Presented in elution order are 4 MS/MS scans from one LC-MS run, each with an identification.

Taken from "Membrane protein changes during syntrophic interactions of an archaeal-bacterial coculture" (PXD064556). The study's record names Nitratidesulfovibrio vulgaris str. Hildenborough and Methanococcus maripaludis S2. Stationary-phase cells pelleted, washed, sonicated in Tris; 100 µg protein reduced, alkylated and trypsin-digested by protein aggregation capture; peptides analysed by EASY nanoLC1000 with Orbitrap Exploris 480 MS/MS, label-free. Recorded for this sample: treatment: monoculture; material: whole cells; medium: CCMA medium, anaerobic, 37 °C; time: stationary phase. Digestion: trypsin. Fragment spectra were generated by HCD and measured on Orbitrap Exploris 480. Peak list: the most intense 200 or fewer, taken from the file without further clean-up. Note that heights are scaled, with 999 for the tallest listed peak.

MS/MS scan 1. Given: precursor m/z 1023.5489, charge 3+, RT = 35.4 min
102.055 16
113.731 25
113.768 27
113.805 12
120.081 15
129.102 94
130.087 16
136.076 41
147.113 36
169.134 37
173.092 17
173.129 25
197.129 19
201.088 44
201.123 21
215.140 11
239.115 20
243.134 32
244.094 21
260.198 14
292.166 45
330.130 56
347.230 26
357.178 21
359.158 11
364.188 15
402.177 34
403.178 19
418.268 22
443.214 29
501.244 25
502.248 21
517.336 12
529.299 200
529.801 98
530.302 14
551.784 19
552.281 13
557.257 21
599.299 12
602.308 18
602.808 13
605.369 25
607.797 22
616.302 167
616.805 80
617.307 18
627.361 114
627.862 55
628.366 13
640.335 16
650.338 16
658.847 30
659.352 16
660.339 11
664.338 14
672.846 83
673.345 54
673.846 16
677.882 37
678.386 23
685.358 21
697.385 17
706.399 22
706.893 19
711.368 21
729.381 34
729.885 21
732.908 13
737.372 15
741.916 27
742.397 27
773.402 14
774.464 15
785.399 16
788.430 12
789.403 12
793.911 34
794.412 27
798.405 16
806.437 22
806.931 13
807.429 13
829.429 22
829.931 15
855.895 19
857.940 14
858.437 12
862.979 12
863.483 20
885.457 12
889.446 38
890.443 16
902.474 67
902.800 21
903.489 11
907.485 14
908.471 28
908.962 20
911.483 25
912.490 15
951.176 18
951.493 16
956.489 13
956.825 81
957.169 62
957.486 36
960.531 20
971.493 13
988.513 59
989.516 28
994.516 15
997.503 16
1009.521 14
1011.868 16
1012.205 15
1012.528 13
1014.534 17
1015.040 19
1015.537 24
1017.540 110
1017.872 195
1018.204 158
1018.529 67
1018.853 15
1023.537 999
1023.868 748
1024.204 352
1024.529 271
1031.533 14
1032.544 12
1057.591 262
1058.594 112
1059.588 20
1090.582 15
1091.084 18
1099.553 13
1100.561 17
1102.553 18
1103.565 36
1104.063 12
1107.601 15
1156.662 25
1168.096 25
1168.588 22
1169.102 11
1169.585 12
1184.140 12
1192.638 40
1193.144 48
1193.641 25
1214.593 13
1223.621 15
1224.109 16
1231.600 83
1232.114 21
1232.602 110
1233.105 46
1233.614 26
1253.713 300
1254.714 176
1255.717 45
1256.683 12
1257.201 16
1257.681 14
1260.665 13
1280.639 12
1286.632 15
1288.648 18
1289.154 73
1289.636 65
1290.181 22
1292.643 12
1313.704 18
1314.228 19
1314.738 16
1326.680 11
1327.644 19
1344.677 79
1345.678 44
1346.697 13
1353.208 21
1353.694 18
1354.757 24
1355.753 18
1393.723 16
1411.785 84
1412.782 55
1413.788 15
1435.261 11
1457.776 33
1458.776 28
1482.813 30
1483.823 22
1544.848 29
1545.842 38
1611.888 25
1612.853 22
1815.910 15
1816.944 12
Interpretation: AEELNKGFVNEIIEAGTPVPGEKEVASLK, probability 0.99
Precursor error: +5.6 ppm
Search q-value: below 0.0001
Identified fragments:
y1+	147.113
y2+	260.198
y3+	347.230
y4+	418.268
y5+	517.336
y7+	774.464
y9+	960.531
y10+	1057.591
y10++	529.299
y11+	1156.662
y12+	1253.713
y12++	627.361
y13+	1354.757
y13++	677.882
y14+	1411.785
y14++	706.399
y15+	1482.813
y15++	741.916
y16+	1611.888
y16++	806.437
y17++	862.979
y21++	1090.582
y23++	1192.638
y24++	1256.683
y25++	1313.704
b2+	201.088
b3+	330.130
b4+	443.214
b5+	557.257
b6+	685.358
b8+	889.446
b9+	988.513
b10+	1102.553
b10++	551.784
b11+	1231.600
b11++	616.302
b12+	1344.677
b12++	672.846
b13+	1457.776
b13++	729.381
b14++	793.911
b15++	829.429
b16++	857.940
b17+	1815.910
b17++	908.471
y1-H2O+	129.102
y1-NH3+	130.087
y4-NH3++	201.123
y14-H2O++	697.385
y15-H2O++	732.908
y23-NH3++	1184.140
b9-NH3+	971.493
b11-NH3+	1214.593
b11-NH3++	607.797
b12-H2O+	1326.680
b12-NH3+	1327.644
b12-NH3++	664.338
b14-NH3++	785.399
b19-H2O++	997.503
b26-NH3++	1353.208
a2+	173.092
precursor-H2O+++	1017.540
internal-PV-CO	169.134
internal-PV	197.129
internal-EL-CO	215.140
internal-EL	243.134
internal-NE	244.094
internal-ELN	357.178
internal-EAGT	359.158
internal-PGEKEV	640.335
imm. E	102.055
imm. F	120.081
y10++ isotope	529.801
y10++ 2nd isotope	530.302
b10++ isotope	552.281
b11++ isotope	616.805
b11++ 2nd isotope	617.307
y12++ isotope	627.862
y12++ 2nd isotope	628.366
b12++ isotope	673.345
b12++ 2nd isotope	673.846
y13++ isotope	678.386
b13++ isotope	729.885
b14++ isotope	794.412
b15++ isotope	829.931
b16++ isotope	858.437
y17++ isotope	863.483
b8+ isotope	890.443
b9+ isotope	989.516
precursor-H2O+++ isotope	1017.872
precursor-H2O+++ 2nd isotope	1018.204
y10+ isotope	1058.594
y21++ isotope	1091.084
y23++ isotope	1193.144
y23++ 2nd isotope	1193.641
b11+ isotope	1232.602
b11+ 2nd isotope	1233.614
y12+ isotope	1254.714
y12+ 2nd isotope	1255.717
b12+ isotope	1345.678
y13+ isotope	1355.753
y14+ isotope	1412.782
y14+ 2nd isotope	1413.788
b13+ isotope	1458.776
y15+ isotope	1483.823

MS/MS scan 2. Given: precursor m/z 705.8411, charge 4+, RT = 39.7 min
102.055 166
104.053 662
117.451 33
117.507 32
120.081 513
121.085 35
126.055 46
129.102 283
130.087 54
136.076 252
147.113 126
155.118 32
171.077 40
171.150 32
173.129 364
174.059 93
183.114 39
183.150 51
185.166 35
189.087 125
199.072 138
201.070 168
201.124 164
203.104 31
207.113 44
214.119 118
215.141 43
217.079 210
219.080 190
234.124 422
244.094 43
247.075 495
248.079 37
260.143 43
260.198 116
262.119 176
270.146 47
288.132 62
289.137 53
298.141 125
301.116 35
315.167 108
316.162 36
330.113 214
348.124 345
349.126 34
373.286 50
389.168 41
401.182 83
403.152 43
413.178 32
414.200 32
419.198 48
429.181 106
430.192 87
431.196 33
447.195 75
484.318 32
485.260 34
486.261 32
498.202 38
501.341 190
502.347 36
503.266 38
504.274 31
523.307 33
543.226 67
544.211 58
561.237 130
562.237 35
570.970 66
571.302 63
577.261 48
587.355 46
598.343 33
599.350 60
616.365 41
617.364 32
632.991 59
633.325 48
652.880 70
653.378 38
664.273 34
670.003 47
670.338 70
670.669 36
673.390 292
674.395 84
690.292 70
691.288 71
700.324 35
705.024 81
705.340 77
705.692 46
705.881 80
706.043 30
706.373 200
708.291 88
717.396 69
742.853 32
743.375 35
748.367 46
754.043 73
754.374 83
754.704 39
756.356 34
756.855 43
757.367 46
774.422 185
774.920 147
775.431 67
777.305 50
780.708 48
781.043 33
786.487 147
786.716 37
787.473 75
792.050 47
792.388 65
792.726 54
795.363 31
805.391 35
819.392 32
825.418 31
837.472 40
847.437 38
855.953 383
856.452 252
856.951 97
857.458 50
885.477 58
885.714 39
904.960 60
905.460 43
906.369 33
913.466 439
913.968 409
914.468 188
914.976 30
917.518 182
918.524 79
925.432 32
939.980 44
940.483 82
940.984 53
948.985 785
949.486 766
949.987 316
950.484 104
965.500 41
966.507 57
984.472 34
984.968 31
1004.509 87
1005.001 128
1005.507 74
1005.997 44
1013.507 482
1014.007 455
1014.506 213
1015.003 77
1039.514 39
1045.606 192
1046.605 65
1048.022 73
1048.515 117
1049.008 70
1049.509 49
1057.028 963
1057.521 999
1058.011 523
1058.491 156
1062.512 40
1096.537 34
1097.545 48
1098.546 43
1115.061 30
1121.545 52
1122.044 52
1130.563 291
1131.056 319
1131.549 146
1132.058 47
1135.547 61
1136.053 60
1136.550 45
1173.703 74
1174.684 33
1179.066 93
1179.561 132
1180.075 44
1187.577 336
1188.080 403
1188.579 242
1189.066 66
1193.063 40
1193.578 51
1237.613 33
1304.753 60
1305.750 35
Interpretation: MDTVNFSEADYNEMKKMLGDQLLK, probability 0.99
Precursor error: +6.1 ppm
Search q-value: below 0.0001
Identified fragments:
y1+	147.113
y2+	260.198
y3+	373.286
y4+	501.341
y5+	616.365
y6+	673.390
y7+	786.487
y8+	917.518
y9+	1045.606
y9++	523.307
y10+	1173.703
y10++	587.355
y11+	1304.753
y11++	652.880
y12++	717.396
y13++	774.422
y14++	855.953
y14+++	570.970
y15++	913.466
y16++	948.985
y16+++	632.991
y17++	1013.507
y18++	1057.028
y19++	1130.563
y19+++	754.043
y20++	1187.577
y20+++	792.050
b2+	247.075
b3+	348.124
b4+	447.195
b5+	561.237
y1-H2O+	129.102
y1-NH3+	130.087
y4-NH3+	484.318
y5-NH3+	599.350
y14-NH3++	847.437
y15-NH3++	904.960
y16-H2O++	939.980
y16-NH3++	940.483
y17-H2O++	1004.509
y17-NH3++	1005.001
y18-H2O++	1048.022
y18-NH3++	1048.515
y19-H2O++	1121.545
y20-NH3++	1179.066
b3-H2O+	330.113
b4-H2O+	429.181
b5-H2O+	543.226
b5-NH3+	544.211
b6-H2O+	690.292
b6-NH3+	691.288
b8-H2O+	906.369
a2+	219.080
a4+	419.198
internal-TV-CO	173.129
internal-TV-H2O	183.114
internal-TV	201.124
internal-VN	214.119
internal-NF-CO	234.124
internal-NE	244.094
internal-MK	260.143
internal-NF	262.119
internal-GDQ	301.116
internal-TVN	315.167
internal-LGDQ	414.200
internal-DTVN	430.192
imm. E	102.055
imm. M	104.053
imm. F	120.081
imm. Y	136.076
imm. F isotope	121.085
b2+ isotope	248.079
b3+ isotope	349.126
internal-DTVN isotope	431.196
y4+ isotope	502.347
b5+ isotope	562.237
y14+++ isotope	571.302
y5+ isotope	617.364
y16+++ isotope	633.325
y11++ isotope	653.378
y6+ isotope	674.395
y19+++ isotope	754.374
y19+++ 2nd isotope	754.704
y13++ isotope	774.920
y20+++ isotope	792.388
y20+++ 2nd isotope	792.726
y14++ isotope	856.452
y14++ 2nd isotope	856.951
y14++ 3rd isotope	857.458
y15-NH3++ isotope	905.460
y15++ isotope	913.968
y15++ 2nd isotope	914.468
y15++ 3rd isotope	914.976
y8+ isotope	918.524
y16-NH3++ isotope	940.984
y16++ isotope	949.486
y16++ 2nd isotope	949.987
y16++ 3rd isotope	950.484
y17-NH3++ isotope	1005.507
y17++ isotope	1014.007
y17++ 2nd isotope	1014.506
y17++ 3rd isotope	1015.003
y9+ isotope	1046.605
y18-NH3++ isotope	1049.008
y18-NH3++ 2nd isotope	1049.509
y18++ isotope	1057.521
y19-H2O++ isotope	1122.044
y19++ isotope	1131.056
y19++ 2nd isotope	1131.549
y19++ 3rd isotope	1132.058
y20-NH3++ isotope	1179.561
y20++ isotope	1188.080
y20++ 2nd isotope	1188.579
y11+ isotope	1305.750

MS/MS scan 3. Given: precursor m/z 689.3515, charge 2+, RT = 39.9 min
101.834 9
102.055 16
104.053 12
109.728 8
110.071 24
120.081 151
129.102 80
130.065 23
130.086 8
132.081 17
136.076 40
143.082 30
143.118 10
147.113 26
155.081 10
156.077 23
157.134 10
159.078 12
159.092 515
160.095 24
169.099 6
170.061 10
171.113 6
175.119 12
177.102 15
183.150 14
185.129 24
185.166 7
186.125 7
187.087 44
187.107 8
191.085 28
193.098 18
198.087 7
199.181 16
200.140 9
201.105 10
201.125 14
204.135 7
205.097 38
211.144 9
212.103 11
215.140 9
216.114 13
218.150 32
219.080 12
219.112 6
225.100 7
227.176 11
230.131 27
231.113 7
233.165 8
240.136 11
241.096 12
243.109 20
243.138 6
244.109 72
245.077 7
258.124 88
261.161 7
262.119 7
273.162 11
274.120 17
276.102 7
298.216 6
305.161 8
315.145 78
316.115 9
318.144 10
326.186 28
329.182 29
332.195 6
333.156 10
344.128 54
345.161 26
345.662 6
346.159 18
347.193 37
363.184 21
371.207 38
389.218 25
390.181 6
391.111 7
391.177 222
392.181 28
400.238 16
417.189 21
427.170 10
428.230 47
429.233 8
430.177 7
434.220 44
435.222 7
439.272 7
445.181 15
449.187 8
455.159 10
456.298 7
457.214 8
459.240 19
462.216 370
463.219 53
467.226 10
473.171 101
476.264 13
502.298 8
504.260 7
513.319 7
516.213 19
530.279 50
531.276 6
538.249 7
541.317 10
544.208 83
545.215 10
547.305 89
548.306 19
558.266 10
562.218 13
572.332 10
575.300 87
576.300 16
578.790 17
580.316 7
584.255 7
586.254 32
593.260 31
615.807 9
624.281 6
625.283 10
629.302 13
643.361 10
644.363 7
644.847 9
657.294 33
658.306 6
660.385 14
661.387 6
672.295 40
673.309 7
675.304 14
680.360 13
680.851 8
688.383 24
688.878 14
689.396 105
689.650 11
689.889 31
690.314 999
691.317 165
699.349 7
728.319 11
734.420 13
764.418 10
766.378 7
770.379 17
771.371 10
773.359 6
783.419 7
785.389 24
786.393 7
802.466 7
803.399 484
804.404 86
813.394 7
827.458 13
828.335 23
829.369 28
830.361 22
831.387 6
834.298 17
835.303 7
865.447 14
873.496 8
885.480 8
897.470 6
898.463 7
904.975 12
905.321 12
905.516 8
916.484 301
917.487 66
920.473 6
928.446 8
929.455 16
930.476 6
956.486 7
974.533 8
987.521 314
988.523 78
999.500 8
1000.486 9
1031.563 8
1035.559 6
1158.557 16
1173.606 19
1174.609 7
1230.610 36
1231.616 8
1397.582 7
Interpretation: FGWAIIPMDEAK, probability 0.99
Precursor error: +6.2 ppm
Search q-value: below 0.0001
Identified fragments:
y1+	147.113
y2+	218.150
y3+	347.193
y5+	593.260
y7+	803.399
y9+	987.521
y10+	1173.606
b2+	205.097
b3+	391.177
b4+	462.216
b5+	575.300
b8+	916.484
y1-H2O+	129.102
y1-NH3+	130.086
y2-H2O+	200.140
y2-NH3+	201.125
y3-H2O+	329.182
y7-H2O+	785.389
y10-NH3++	578.790
b2-H2O+	187.087
b8-H2O+	898.463
a2+	177.102
a3+	363.184
a4+	434.220
a5+	547.305
internal-AI-CO	157.134
internal-IP-CO	183.150
internal-AI	185.129
internal-II-CO	199.181
internal-IP	211.144
internal-GW-CO	216.114
internal-II	227.176
internal-WA-CO	230.131
internal-GW	244.109
internal-DE	245.077
internal-WA	258.124
internal-GWA	315.145
internal-DEA	316.115
internal-PMD	344.128
internal-WAI	371.207
internal-GWAI	428.230
internal-IPMD	457.214
internal-PMDE	473.171
internal-PMDEA	544.208
imm. E	102.055
imm. M	104.053
imm. F	120.081
imm. W	159.092
imm. W isotope	160.095
b3+ isotope	392.181
internal-GWAI isotope	429.233
a4+ isotope	435.222
b4+ isotope	463.219
internal-PMDEA isotope	545.215
a5+ isotope	548.306
b5+ isotope	576.300
y7-H2O+ isotope	786.393
y7+ isotope	804.404
b8+ isotope	917.487
y9+ isotope	988.523
y10+ isotope	1174.609

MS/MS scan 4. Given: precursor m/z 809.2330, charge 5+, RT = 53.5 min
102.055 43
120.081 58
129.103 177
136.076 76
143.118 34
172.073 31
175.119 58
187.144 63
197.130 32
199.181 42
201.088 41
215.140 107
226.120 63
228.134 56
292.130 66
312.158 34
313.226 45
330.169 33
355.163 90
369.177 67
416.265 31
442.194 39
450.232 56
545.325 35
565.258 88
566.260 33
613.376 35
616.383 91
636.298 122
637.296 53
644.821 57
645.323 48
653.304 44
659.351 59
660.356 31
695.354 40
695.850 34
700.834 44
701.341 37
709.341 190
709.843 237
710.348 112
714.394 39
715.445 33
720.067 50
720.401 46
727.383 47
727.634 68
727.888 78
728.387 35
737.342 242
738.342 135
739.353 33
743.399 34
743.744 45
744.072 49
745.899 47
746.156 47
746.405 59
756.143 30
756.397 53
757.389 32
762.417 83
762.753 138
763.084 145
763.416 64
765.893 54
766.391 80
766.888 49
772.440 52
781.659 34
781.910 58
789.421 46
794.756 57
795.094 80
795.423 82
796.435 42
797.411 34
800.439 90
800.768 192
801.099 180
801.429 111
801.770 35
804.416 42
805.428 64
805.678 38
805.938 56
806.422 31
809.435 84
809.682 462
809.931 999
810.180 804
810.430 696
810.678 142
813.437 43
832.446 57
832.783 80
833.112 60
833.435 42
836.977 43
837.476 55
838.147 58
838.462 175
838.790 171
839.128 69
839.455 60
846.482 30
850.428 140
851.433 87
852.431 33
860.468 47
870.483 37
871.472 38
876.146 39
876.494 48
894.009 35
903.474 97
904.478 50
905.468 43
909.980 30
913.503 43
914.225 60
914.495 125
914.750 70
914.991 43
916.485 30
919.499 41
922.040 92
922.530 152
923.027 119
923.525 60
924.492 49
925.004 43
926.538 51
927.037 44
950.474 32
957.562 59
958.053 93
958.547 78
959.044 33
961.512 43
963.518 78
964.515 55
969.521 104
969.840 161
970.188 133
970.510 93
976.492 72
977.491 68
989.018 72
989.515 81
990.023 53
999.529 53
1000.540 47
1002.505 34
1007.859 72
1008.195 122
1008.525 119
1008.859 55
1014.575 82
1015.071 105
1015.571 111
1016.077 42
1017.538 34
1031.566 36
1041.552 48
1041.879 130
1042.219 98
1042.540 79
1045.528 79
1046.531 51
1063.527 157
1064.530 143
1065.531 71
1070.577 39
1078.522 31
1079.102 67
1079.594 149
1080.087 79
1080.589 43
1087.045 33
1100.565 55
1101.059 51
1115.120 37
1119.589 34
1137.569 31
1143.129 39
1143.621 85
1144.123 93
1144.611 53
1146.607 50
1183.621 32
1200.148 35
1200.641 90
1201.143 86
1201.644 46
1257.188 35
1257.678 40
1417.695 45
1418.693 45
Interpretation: LGGIYTHAYSPQEILNGAENAGLSIKEALKMLNEAGLR, probability 0.99
Precursor error: +7.2 ppm
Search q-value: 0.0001
Identified fragments:
y1+	175.119
y4+	416.265
y6+	659.351
y7+	772.440
y8+	903.474
y9+	1031.566
y15++	836.977
y17++	922.040
y18++	957.562
y19++	1014.575
y20++	1079.102
y21+++	743.399
y22++	1143.129
y22+++	762.417
y23++	1200.148
y23+++	800.439
y27+++	961.512
y32+++	1146.607
b3+	228.134
b8+	813.437
b9+	976.492
b10+	1063.527
b12++	644.821
b13+	1417.695
b13++	709.341
b14++	765.893
b21++	1100.565
y17-NH3++	913.503
y20-NH3++	1070.577
b10-H2O+	1045.528
b12-NH3++	636.298
b13-NH3++	700.834
b14-NH3++	757.389
a2+	143.118
internal-ALK	313.226
internal-PQE	355.163
internal-SPQE	442.194
imm. E	102.055
imm. Y	136.076
b12++ isotope	645.323
y6+ isotope	660.356
b13-NH3++ isotope	701.341
b13++ isotope	709.843
b13++ 2nd isotope	710.348
y22+++ isotope	762.753
y22+++ 2nd isotope	763.084
y22+++ 3rd isotope	763.416
b14++ isotope	766.391
b14++ 2nd isotope	766.888
y23+++ isotope	800.768
y23+++ 2nd isotope	801.099
y23+++ 3rd isotope	801.429
y15++ isotope	837.476
y8+ isotope	904.478
b9+ isotope	977.491
y19++ isotope	1015.071
y19++ 2nd isotope	1015.571
y19++ 3rd isotope	1016.077
b10-H2O+ isotope	1046.531
b10+ isotope	1064.530
b10+ 2nd isotope	1065.531
y20++ isotope	1079.594
y20++ 2nd isotope	1080.087
y20++ 3rd isotope	1080.589
b21++ isotope	1101.059
y22++ isotope	1143.621
y22++ 2nd isotope	1144.123
y23++ isotope	1200.641
y23++ 2nd isotope	1201.143
y23++ 3rd isotope	1201.644
b13+ isotope	1418.693
Another precursor seems to contribute: EASVYTGITIAEYFRDQGLGVLLTADSTSR/4 at m/z 809.17, with b2+ 201.088, y4+ 450.232, y5+ 565.258, y7+ 737.342, y8+ 850.428, y9+ 963.518